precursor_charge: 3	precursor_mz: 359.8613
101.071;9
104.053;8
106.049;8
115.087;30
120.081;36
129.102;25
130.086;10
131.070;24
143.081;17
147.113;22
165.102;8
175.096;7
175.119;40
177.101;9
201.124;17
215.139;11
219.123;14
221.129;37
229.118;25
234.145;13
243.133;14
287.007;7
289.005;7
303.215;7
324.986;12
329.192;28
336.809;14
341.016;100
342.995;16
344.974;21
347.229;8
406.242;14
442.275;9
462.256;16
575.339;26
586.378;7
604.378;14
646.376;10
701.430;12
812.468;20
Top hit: GFKDSTLGPR (confidence 90%)
Calculated mass: 1076.5615 Da | Intensity explained: 18% | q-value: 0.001 | Stretches of unproven order: G1-T6, G8-P9
Peak annotations:
175.12	y1
329.19	y3
165.10	y3 2+
442.28	y4
177.10	a2
120.08	immonium F

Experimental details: Proteolytic enzyme: trypsin. Data were collected on Orbitrap Fusion. These are deconvoluted peaks, so an ion of higher charge, the precursor included, can appear at its 1+ m/z.